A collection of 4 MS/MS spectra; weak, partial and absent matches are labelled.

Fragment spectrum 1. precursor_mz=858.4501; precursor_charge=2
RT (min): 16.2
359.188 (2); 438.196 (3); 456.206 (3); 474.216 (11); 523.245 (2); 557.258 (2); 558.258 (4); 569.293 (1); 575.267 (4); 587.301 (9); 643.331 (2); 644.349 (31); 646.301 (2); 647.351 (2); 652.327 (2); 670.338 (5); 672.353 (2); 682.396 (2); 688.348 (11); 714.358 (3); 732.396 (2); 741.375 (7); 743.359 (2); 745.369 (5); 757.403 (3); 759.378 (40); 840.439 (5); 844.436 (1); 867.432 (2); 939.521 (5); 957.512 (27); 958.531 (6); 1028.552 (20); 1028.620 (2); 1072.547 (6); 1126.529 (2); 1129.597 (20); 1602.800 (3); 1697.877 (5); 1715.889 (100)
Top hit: GITSRSLQ[Deamidated]IDWVSPR [50%]
Ions assigned:
359.188 (2) (b4); 438.196 (3) (unknown); 456.206 (3) (unknown); 474.216 (11) (unknown); 523.245 (2) (unknown); 557.258 (2) (unknown); 558.258 (4) (unknown); 569.293 (1) (unknown); 575.267 (4) (unknown); 587.301 (9) (unknown); 643.331 (2) (unknown); 644.349 (31) (y5); 646.301 (2) (unknown); 647.351 (2) (unknown); 652.327 (2) (unknown); 670.338 (5) (b12-H2O^2); 672.353 (2) (unknown); 682.396 (2) (unknown); 688.348 (11) (unknown); 714.358 (3) (b13-NH3^2); 732.396 (2) (unknown); 741.375 (7) (y6-H2O); 743.359 (2) (unknown); 745.369 (5) (unknown); 757.403 (3) (unknown); 759.378 (40) (y6); 840.439 (5) (unknown); 844.436 (1) (b8); 867.432 (2) (unknown); 939.521 (5) (b9-H2O); 957.512 (27) (b9); 958.531 (6) (unknown); 1028.552 (20) (unknown); 1028.620 (2) (unknown); 1072.547 (6) (b10); 1126.529 (2) (unknown); 1129.597 (20) (unknown); 1602.800 (3) (unknown); 1697.877 (5) (unknown); 1715.889 (100) (p)

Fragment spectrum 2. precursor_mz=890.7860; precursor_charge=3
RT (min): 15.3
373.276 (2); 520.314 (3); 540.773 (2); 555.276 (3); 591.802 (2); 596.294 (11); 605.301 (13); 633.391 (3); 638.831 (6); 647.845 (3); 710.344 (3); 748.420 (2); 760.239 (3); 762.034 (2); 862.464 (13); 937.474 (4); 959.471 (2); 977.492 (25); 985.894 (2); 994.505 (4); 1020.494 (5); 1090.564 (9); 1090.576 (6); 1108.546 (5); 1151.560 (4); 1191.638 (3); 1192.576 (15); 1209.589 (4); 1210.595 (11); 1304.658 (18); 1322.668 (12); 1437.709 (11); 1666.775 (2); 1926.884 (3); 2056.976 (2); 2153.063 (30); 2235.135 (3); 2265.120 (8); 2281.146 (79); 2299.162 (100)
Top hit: TWTKVMDFVTDLEFTVPDLVQGK picked at isotope +1 [35%]
Ions assigned:
373.276 (2) (unknown); 520.314 (3) (unknown); 540.773 (2) (unknown); 555.276 (3) (unknown); 591.802 (2) (unknown); 596.294 (11) (b10-H2O^2); 605.301 (13) (b10^2); 633.391 (3) (unknown); 638.831 (6) (unknown); 647.845 (3) (unknown); 710.344 (3) (b12-H2O^2); 748.420 (2) (unknown); 760.239 (3) (unknown); 762.034 (2) (unknown); 862.464 (13) (unknown); 937.474 (4) (unknown); 959.471 (2) (unknown); 977.492 (25) (unknown); 985.894 (2) (unknown); 994.505 (4) (unknown); 1020.494 (5) (unknown); 1090.564 (9) (unknown); 1090.576 (6) (unknown); 1108.546 (5) (b9); 1151.560 (4) (unknown); 1191.638 (3) (y21^2); 1192.576 (15) (b10-NH3); 1209.589 (4) (b10); 1210.595 (11) (b10 13C); 1304.658 (18) (unknown); 1322.668 (12) (unknown); 1437.709 (11) (b12); 1666.775 (2) (unknown); 1926.884 (3) (unknown); 2056.976 (2) (unknown); 2153.063 (30) (y19); 2235.135 (3) (unknown); 2265.120 (8) (unknown); 2281.146 (79) (y20); 2299.162 (100) (unknown)

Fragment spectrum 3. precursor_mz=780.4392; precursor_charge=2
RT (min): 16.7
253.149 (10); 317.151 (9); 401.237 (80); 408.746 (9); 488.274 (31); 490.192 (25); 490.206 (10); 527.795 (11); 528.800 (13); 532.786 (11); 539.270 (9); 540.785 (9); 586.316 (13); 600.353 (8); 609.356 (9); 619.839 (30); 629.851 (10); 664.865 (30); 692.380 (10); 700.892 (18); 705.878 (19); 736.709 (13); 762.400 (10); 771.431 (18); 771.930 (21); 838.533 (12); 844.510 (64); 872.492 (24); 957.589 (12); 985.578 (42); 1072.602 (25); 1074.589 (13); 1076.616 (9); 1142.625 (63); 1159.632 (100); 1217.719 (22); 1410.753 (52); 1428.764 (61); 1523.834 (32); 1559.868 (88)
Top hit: STLSVSLEQ[Deamidated]AAILAR [35%]
Ions assigned:
253.149 (10) (unknown); 317.151 (9) (unknown); 401.237 (80) (unknown); 408.746 (9) (unknown); 488.274 (31) (b5); 490.192 (25) (unknown); 490.206 (10) (unknown); 527.795 (11) (y10-H2O^2); 528.800 (13) (unknown); 532.786 (11) (unknown); 539.270 (9) (unknown); 540.785 (9) (unknown); 586.316 (13) (unknown); 600.353 (8) (unknown); 609.356 (9) (unknown); 619.839 (30) (unknown); 629.851 (10) (y12^2); 664.865 (30) (unknown); 692.380 (10) (unknown); 700.892 (18) (unknown); 705.878 (19) (unknown); 736.709 (13) (unknown); 762.400 (10) (unknown); 771.431 (18) (p-H2O^2); 771.930 (21) (p-NH3^2); 838.533 (12) (unknown); 844.510 (64) (unknown); 872.492 (24) (y8); 957.589 (12) (unknown); 985.578 (42) (y9); 1072.602 (25) (y10); 1074.589 (13) (unknown); 1076.616 (9) (unknown); 1142.625 (63) (unknown); 1159.632 (100) (unknown); 1217.719 (22) (unknown); 1410.753 (52) (unknown); 1428.764 (61) (unknown); 1523.834 (32) (unknown); 1559.868 (88) (p)

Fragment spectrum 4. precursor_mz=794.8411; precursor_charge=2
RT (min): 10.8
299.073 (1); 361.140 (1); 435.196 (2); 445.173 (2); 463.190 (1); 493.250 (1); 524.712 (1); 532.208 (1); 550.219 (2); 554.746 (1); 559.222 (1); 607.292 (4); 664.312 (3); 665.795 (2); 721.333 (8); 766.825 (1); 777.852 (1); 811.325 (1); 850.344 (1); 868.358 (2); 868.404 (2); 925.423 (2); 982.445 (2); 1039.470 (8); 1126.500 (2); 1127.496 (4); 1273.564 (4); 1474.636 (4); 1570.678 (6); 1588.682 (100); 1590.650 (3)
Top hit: GGGSGFSGGGFGGGGFGGGR [99%]
Mods: none
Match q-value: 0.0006
From protein: Keratin, type II cytoskeletal 2 epidermal (KRT2, P35908)
Location: 103-122
Residues the ladder does not order: G3-S4, F16-R20
Ions assigned:
299.073 (1) (unknown); 361.140 (1) (unknown); 435.196 (2) (a6); 445.173 (2) (unknown); 463.190 (1) (b6); 493.250 (1) (y5); 524.712 (1) (unknown); 532.208 (1) (b7-H2O); 550.219 (2) (b7); 554.746 (1) (y14-H2O^2); 559.222 (1) (unknown); 607.292 (4) (y7); 664.312 (3) (y8); 665.795 (2) (y16^2); 721.333 (8) (y9); 766.825 (1) (unknown); 777.852 (1) (unknown); 811.325 (1) (unknown); 850.344 (1) (b11-H2O); 868.358 (2) (b11); 868.404 (2) (y10); 925.423 (2) (y11); 982.445 (2) (y12); 1039.470 (8) (y13); 1126.500 (2) (y14); 1127.496 (4) (unknown); 1273.564 (4) (y15); 1474.636 (4) (y18); 1570.678 (6) (unknown); 1588.682 (100) (p); 1590.650 (3) (unknown)

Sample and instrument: The sample was taken from Homo sapiens. Digestion enzyme: trypsin. The instrument in this experiment was timsTOF Pro; ions were fragmented by CID.